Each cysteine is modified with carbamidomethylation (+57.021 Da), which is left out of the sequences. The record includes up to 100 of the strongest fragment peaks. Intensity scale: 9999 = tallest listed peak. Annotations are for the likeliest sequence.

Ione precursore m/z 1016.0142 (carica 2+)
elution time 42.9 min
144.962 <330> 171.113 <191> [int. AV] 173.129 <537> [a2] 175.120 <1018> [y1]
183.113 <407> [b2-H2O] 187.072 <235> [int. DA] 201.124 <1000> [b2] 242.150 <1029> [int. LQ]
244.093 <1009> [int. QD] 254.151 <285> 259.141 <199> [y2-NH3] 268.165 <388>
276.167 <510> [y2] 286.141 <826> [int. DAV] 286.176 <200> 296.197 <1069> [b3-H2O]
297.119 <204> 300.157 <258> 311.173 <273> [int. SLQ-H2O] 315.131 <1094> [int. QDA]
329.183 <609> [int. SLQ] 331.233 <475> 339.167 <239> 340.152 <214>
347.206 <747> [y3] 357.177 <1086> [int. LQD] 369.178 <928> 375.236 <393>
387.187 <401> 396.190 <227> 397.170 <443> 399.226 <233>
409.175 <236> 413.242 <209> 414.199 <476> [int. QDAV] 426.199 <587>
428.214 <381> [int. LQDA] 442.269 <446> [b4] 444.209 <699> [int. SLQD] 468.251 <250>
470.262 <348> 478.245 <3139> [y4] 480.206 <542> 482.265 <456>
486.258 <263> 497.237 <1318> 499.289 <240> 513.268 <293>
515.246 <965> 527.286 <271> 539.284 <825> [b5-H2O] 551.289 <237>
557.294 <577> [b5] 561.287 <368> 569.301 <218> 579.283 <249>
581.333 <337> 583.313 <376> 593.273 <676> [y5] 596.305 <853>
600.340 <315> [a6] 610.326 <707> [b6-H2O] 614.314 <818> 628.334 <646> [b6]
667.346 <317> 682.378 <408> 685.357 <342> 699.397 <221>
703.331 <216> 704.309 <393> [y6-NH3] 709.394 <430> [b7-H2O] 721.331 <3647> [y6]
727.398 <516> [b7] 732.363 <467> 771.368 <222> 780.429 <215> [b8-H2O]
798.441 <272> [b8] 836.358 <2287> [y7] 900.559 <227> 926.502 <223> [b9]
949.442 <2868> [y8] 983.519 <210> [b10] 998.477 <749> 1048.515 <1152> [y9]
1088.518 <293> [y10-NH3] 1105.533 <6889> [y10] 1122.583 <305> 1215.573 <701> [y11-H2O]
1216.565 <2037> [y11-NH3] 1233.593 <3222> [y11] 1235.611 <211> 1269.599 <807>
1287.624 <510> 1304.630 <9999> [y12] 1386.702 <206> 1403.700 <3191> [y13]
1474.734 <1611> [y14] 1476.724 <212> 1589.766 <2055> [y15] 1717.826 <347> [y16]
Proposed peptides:
  LSLQDAVAQGVIDQDMATR, probability 99%
Chemical formula: C84H143N25O31S
Monoisotopic mass: 2030.0103 Da
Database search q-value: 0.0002
Precursor neutral mass: 2030.014 Da
Residues the ladder does not order: L1-S2

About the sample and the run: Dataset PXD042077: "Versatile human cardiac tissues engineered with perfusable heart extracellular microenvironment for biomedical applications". Taxonomy: Sus scrofa domesticus. Conditions of this sample: material: decellularized heart extracellular matrix hydrogel. Digestion of the proteins employed trypsin. Instrument and fragmentation method: Q Exactive HF, HCD.